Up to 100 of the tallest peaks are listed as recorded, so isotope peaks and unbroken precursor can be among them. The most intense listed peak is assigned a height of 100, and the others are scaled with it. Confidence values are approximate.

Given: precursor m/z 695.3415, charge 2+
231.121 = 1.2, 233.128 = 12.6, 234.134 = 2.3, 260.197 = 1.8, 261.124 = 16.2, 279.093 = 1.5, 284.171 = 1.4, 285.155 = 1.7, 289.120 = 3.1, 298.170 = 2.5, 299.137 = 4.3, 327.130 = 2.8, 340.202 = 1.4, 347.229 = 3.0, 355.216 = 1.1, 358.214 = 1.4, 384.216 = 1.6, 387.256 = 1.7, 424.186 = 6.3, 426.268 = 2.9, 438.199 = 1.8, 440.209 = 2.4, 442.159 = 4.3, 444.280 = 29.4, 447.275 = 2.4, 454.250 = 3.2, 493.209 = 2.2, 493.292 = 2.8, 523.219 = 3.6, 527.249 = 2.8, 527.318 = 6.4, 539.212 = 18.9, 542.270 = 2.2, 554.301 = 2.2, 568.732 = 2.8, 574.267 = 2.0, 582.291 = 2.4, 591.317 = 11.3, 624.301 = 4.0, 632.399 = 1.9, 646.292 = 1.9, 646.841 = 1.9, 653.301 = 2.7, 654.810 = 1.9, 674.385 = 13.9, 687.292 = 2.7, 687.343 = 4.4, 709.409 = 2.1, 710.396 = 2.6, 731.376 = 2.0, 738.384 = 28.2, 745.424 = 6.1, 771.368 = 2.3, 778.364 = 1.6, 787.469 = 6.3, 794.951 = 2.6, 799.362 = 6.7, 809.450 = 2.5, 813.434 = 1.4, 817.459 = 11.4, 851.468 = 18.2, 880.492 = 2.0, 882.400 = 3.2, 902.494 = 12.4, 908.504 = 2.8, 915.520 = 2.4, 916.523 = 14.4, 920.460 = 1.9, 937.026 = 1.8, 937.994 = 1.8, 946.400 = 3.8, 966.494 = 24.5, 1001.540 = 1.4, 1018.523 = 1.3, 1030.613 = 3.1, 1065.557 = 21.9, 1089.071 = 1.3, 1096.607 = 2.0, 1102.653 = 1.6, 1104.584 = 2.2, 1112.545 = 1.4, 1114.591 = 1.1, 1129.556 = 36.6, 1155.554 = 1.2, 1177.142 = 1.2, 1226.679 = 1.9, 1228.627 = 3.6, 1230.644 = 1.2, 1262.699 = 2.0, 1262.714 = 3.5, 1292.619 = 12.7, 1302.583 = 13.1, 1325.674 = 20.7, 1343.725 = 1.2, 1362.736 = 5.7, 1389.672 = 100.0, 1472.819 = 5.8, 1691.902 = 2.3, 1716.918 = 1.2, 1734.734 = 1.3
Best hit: PYYDLFM[Oxidation]PSLK (almost certain, 99%)
Modified residues: oxidation on M7
Chemical formula: C67H96N12O18S
Theoretical neutral mass: 1388.6686 Da
Bond coverage: 9 of 10
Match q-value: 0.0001
Peptide ends: one end was not made by the enzyme
Stretches of unproven order: L10-K11
Annotation: 233.128 [a2] | 260.197 [y2] | 261.124 [b2] | 347.229 [y3] | 424.186 [b3] | 426.268 [y4-H2O] | 442.159 [int YYD] | 444.280 [y4] | 523.219 [int DLFM[Oxidation]] | 527.318 [y5-CH4SO] | 539.212 [b4] | 591.317 [y5] | 674.385 [y6-CH4SO] | 738.384 [y6] | 771.368 [a6] | 787.469 [y7-CH4SO] | 799.362 [b6] | 851.468 [y7] | 882.400 [b7-CH4SO] | 902.494 [y8-CH4SO] | 946.400 [b7] | 966.494 [y8] | 1065.557 [y9-CH4SO] | 1129.556 [y9] | 1228.627 [y10-CH4SO] | 1292.619 [y10] | 1389.672 [p]

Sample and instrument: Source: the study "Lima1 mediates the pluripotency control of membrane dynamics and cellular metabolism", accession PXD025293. Sample: Mus musculus. Recorded for this sample: treatment: proximity-dependent biotinylation of Lima1 interactors; extract: anti-biotin antibody enrichment of biotinylated peptides. Cleavage enzyme: trypsin. Instrument = timsTOF Pro. Charge deconvolution was applied to those fragments whose charge was readable.